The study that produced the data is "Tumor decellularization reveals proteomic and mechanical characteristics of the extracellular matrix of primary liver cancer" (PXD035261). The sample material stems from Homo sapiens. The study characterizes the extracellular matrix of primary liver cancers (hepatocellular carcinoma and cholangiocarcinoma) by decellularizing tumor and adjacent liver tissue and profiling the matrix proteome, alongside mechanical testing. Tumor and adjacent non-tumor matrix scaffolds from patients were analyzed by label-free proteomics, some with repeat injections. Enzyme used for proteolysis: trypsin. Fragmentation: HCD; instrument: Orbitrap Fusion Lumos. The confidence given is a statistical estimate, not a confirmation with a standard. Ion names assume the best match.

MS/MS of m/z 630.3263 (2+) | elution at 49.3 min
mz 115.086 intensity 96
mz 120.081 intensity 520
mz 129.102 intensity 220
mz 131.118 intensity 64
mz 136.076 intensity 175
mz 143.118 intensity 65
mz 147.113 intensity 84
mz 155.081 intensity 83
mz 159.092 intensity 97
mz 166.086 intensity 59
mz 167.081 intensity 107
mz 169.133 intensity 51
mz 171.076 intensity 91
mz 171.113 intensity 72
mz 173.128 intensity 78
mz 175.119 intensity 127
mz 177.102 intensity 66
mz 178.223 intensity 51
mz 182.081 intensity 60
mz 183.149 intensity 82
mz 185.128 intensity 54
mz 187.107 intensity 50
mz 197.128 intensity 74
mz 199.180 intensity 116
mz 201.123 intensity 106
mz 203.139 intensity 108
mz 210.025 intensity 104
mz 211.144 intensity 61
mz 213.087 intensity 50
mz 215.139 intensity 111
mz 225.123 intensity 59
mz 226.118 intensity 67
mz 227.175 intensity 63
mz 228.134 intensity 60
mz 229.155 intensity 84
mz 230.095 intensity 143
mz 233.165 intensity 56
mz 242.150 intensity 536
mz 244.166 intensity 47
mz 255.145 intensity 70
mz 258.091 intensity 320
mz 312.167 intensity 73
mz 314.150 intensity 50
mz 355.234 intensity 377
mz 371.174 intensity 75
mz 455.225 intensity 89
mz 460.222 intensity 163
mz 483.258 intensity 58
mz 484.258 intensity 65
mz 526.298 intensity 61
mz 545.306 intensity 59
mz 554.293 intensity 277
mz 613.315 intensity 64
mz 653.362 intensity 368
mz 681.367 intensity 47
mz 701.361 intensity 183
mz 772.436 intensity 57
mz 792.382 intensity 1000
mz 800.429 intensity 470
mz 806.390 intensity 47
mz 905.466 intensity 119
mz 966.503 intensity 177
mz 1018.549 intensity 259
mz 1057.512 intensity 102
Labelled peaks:
  120.081 F immonium
  169.133 a2
  185.128 y2-H2O
  197.128 b2
  203.139 y2
  226.118 PAG internal
  242.150 AAV internal
  371.174 PC[+57.0215]I internal
  455.225 PAGSAA internal
  460.222 y4
  483.258 b6
  526.298 a7
  554.293 b7
  653.362 b8
  772.436 a9
  800.429 b9
  1057.512 b11
Sequence: VPAGSAAVFPC[+57.0215]IA (confident, 99%)
Modified residues: carbamidomethylation on C11
Molecular formula: C57H90N14O16S
Theoretical neutral mass: 1258.6380 Da
Error: +0.0 ppm
Matched intensity: 35%
Bond coverage: 6 of 12
Taxon: Homo sapiens
Neutral mass: 1258.638 Da
Specificity: one end was not made by the enzyme
Order not shown by the fragments: V1-P2, A3-A6, P10-C11, I12-A13